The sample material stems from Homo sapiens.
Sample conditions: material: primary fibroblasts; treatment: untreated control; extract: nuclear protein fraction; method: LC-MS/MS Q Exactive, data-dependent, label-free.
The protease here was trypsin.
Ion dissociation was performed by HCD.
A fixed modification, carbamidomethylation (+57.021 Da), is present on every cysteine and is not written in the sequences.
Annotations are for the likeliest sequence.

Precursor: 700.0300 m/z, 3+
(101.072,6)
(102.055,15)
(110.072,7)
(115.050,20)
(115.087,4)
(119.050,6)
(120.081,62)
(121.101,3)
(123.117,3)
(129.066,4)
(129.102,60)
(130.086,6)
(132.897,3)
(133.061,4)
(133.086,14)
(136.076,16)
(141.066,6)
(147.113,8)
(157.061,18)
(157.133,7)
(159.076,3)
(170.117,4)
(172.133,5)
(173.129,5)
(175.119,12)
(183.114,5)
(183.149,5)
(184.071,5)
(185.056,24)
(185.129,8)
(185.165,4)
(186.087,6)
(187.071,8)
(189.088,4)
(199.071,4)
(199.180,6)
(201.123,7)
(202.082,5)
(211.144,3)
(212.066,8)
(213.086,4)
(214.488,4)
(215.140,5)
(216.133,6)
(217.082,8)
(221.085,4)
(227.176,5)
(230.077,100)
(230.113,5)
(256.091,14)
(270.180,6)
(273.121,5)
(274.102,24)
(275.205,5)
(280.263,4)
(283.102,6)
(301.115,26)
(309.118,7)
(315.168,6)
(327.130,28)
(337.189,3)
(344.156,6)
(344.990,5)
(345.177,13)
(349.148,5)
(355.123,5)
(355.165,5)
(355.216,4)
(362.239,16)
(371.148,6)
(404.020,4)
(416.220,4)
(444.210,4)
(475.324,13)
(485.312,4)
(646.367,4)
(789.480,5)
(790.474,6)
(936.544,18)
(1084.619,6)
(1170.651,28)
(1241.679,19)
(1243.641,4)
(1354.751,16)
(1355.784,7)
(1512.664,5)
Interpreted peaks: immonium E 102.055 | immonium F 120.081 | y1-H2O+ 129.102 | y1-NH3+ 130.086 | y1+ 147.113 | a2+ 202.082 | b2-H2O+ 212.066 | b2+ 230.077 | internal AAS 230.113 | internal SEG-H2O 256.091 | internal GVL 270.180 | a3+ 273.121 | internal SEG 274.102 | y2+ 275.205 | b3-H2O+ 283.102 | b3+ 301.115 | internal NSL 315.168 | internal FNS 349.148 | b4-NH3+ 355.123 | y3+ 362.239 | y4+ 475.324 | y7+ 789.480 | y8+ 936.544 | y10+ 1170.651 | y11+ 1241.679 | y12+ 1354.751
Rank 1: NN[+0.9840]AASEGVLASFFNSLLSKK
Probability: 0.80
Could also be: N[+0.9840]NAASEGVLASFFNSLLSKK, probability 0.20
The doubt is over which residue is modified.
From protein: Cytoplasmic dynein 1 light intermediate chain 2 (DYNC1LI2, O43237)
Taxon: Homo sapiens
Observed mass: 2097.068 Da